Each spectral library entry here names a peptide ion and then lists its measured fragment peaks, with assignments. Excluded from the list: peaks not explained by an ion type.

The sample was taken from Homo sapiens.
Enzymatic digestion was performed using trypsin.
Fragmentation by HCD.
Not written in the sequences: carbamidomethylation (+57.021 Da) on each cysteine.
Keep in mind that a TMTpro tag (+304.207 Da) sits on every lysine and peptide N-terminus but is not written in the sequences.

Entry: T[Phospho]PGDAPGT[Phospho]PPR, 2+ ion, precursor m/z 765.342
158.0920(60)(y1-NH3) 175.1186(412)(y1) 255.1446(91)(y2-NH3) 272.1710(96)(y2)
305.2134(128)(intact tag) 351.2133(84)(y3-H2O) 352.1974(123)(y3-NH3) 369.2237(1000)(y3)
452.2608(46)(y4-H3PO4) 486.2274(43)(b1) 606.3341(118)(y6-H3PO4) 657.3515(147)(b4-H3PO4)
677.3706(417)(y7-H3PO4) 716.3500(377)(precursor-H3PO4++) 728.3890(70)(b5-H3PO4) 755.3277(88)(b4)
826.3646(53)(b5) 946.4703(443)(y10-H3PO4) 1044.4497(75)(y10) 1063.4739(97)(b8-H3PO4)
Certainty: 0.99

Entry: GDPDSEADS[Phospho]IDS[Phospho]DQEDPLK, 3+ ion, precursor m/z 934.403
199.0710(35)(int SE-H2O) 213.0866(40)(int DP) 217.0812(30)(int SE) 305.2133(72)(intact tag)
331.2318(113)(y3++) 355.1241(32)(int DQE-H2O) 362.2348(58)(b1) 373.1346(35)(int DQE)
451.3185(562)(y1) 477.2613(536)(b2) 564.4024(184)(y2) 661.4550(1000)(y3)
689.3405(289)(b4) 758.3608(72)(b5-H2O) 776.3726(120)(b5) 776.4813(287)(y4)
877.4205(62)(a6) 887.4042(56)(b6-H2O) 887.5124(40)(y5-H2O) 905.4149(278)(b6)
905.5239(131)(y5) 948.4569(30)(a7) 958.4398(32)(b7-H2O) 976.4514(250)(b7)
1016.5560(36)(y6-NH3) 1091.4783(111)(b8) 1160.5001(169)(b9-H3PO4) 1273.5826(184)(b10-H3PO4)
1332.6554(41)(y9-H3PO4) 1388.6119(35)(b11-H3PO4)
Certainty: 0.99

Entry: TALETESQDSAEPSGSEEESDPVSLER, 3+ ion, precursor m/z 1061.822
157.0968(63)(int PS-CO) 175.1185(215)(y1) 185.0917(96)(int PS) 199.0709(97)(int ES-H2O)
213.0866(56)(int DP) 216.0974(71)(int SQ) 217.0815(52)(int ES) 231.0972(73)(int ET)
241.0811(104)(int EE-H2O) 244.0923(58)(int QD) 244.1287(163)(y4-NH3++) 259.0916(86)(int EE)
304.1610(70)(y2) 305.2140(55)(intact tag) 331.1240(116)(int SQD) 406.2607(119)(b1)
417.2449(51)(y3) 477.2972(249)(b2) 504.2757(224)(y4) 590.3817(324)(b3)
691.4281(55)(a4) 700.3959(1000)(y6) 719.4235(427)(b4) 802.4589(114)(b5-H2O)
809.3629(178)(y15++) 815.4240(74)(y7) 820.4714(208)(b5) 902.4556(119)(y8)
921.5196(56)(a6) 931.5022(59)(b6-H2O) 949.5130(315)(b6) 1031.4963(84)(y9)
1036.5453(147)(b7) 1160.5414(97)(y10) 1164.6047(52)(b8) 1279.6278(89)(b9)
1280.6323(94)(b9 isotope) 1433.6304(90)(y13) 1437.7004(69)(b11) 1520.6635(52)(y14)
1566.7397(172)(b12) 1599.7070(59)(y15-H2O) 1617.7170(412)(y15) 1618.7217(459)(y15 isotope)
Certainty: 0.99